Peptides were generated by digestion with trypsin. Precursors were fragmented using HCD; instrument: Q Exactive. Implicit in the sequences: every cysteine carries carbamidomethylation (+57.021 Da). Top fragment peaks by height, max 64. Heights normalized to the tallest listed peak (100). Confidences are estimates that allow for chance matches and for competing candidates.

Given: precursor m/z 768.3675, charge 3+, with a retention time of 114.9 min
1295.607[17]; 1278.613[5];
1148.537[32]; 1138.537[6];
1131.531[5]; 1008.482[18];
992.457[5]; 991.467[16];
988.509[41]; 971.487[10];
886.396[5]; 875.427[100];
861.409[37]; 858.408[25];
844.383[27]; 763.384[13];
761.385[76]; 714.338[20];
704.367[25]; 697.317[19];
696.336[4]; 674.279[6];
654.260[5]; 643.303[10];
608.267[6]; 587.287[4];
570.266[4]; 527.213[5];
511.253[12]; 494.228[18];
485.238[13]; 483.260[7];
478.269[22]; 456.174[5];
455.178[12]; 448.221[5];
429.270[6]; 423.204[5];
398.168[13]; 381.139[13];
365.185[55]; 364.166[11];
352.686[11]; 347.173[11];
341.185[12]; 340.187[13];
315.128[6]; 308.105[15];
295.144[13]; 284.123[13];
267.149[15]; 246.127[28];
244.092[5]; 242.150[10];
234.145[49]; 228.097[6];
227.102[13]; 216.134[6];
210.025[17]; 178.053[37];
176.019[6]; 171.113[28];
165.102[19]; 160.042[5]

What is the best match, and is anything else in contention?
AVANETGAFFFCINGPEIMSK (prob. 99%)

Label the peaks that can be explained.
b2 171.113
y2-H2O 216.134
int(PE) 227.102
y2 234.145
b3 242.150
int(NE) 244.092
int(FF-CO) 267.149
int(GPE) 284.123
int(FF) 295.144
int(FC) 308.105
int(ANE) 315.128
int(PEI) 340.187
y3-H2O 347.173
y6++ 352.686
y3 365.185
int(NGPE) 398.168
int(GAFF) 423.204
int(FFC) 455.178
y4 478.269
b5 485.238
b7 643.303
b8-H2O 696.336
b8-NH3 697.317
y6 704.367
b8 714.338
y7 761.385
b9-NH3 844.383
y8-NH3 858.408
b9 861.409
y8 875.427
y9-NH3 971.487
y9 988.509
b10 1008.482
y10 1148.537
y11 1295.607

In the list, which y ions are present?
y2, y3, y4, y6, y7, y8, y9, y10 and y11.

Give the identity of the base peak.
At m/z 875.427: y8, corresponding to the last 8 residues (NGPEIMSK), charge 1+.

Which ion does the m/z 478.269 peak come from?
m/z 478.269 is y4: the last 4 residues (IMSK), charge 1+.